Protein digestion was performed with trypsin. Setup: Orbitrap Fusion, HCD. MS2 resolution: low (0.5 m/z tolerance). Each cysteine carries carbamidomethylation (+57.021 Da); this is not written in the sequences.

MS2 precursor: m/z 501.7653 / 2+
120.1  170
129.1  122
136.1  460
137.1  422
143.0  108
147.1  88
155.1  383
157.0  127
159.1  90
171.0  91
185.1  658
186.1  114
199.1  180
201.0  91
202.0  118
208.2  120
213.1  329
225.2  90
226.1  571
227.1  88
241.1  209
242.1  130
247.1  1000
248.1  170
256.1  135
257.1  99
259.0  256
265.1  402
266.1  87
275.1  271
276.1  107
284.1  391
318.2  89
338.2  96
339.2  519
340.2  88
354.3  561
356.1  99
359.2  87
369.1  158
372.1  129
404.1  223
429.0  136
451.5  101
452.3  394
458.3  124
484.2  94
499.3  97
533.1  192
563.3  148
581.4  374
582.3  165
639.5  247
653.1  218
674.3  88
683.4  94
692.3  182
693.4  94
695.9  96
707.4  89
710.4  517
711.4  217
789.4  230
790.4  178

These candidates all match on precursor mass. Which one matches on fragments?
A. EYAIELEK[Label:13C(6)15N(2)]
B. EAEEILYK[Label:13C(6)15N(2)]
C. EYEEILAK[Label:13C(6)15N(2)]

Option C: EYEEILAK[Label:13C(6)15N(2)].

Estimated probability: 99%
Labelled peaks: Y immonium at 136.1, y1+ at 155.1, y2-H2O+ at 208.2, y2+ at 226.1, a2+ at 265.1, b2-H2O+ at 275.1, y3+ at 339.2, b3-H2O+ at 404.1, y4+ at 452.3, b4-H2O+ at 533.1, y5-H2O+ at 563.3, y5+ at 581.4, y5+ isotope at 582.3, y6-H2O+ at 692.3, y6+ at 710.4, y6+ isotope at 711.4